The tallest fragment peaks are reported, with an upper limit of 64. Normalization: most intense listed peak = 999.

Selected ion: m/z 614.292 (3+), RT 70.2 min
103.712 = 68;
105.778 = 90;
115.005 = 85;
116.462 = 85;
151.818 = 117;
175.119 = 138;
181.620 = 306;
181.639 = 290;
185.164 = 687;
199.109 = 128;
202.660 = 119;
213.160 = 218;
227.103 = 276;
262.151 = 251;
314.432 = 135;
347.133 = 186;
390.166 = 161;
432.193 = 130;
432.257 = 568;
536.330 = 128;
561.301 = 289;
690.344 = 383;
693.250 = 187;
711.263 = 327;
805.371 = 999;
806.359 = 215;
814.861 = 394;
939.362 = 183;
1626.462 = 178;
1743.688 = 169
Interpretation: LVPEYSM[Oxidation]SLDEEGISR
Probability correct: 90%
PTMs: oxidation on M7 | Elemental formula: C78H125N19O30S | Calculated monoisotopic mass: 1839.8560 Da | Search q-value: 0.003
Fragment assignments:
mz,ion
175.119,y1
185.164,a2
199.109,PE-CO internal
213.160,b2
227.103,PE internal
262.151,y2
390.166,PEY internal
432.257,y4
561.301,y5
690.344,y6
711.263,PEYSM[Oxidation]S internal
805.371,y7
814.861,y14²⁺

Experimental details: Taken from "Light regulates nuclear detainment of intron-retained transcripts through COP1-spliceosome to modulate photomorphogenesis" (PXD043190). Species: Arabidopsis thaliana. Recorded for this sample: genotype: DCS2 overexpression (YFP tag); treatment: immunoprecipitation bait DCS2 (YFP tag). Protein cleavage by trypsin. Data were collected with HCD fragmentation on Orbitrap Fusion.